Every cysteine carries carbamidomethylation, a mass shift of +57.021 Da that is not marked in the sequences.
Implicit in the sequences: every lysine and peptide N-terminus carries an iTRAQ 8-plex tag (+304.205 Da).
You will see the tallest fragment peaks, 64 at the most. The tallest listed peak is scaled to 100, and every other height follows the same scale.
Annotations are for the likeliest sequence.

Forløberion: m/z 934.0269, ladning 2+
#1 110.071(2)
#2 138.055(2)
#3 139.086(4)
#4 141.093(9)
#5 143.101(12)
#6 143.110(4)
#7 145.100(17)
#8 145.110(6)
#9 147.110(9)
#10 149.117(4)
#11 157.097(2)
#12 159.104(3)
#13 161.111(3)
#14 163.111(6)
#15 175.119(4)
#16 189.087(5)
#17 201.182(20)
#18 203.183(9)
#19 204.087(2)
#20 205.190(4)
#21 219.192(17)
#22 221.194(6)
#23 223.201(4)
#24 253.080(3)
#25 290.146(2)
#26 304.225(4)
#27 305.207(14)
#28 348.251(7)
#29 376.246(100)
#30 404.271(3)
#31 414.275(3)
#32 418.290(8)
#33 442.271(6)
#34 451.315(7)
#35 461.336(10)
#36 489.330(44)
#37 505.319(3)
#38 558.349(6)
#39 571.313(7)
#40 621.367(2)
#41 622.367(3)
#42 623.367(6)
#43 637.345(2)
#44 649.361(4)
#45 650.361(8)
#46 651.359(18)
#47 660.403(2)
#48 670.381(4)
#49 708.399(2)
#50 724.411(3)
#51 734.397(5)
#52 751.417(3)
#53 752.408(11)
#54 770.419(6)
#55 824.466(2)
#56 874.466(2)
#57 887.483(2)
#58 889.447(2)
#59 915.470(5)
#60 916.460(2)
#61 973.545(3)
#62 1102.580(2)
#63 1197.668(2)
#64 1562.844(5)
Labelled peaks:
451.315: y1
571.313: b2
442.271: b1
670.381: b3
414.275: a1
973.545: b6
874.466: b5
110.071: immonium H
1197.668: y8
1102.580: b7
Potential peptides:
* HEVGFVENTVK (prob. 90%)
Modified residues: only the fixed ones; Monoisotopic mass: 1866.0461 Da; Precursor error: -3.7 ppm; Intensity explained: 8%; Species: Penaeus vannamei; Measured neutral mass: 1866.039 Da; Order not shown by the fragments: G4-F5, N8-V10

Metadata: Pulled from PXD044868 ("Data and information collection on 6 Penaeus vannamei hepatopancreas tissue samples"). Material from Penaeus vannamei was analysed. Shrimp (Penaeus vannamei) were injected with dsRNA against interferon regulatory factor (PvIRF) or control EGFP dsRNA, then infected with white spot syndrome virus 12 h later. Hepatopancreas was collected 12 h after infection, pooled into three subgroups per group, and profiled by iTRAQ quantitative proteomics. Recorded for this sample: material: hepatopancreas; treatment: white spot syndrome virus infection; time: 12 h post infection. Proteolysis was carried out with trypsin. Instrument | Q Exactive HF.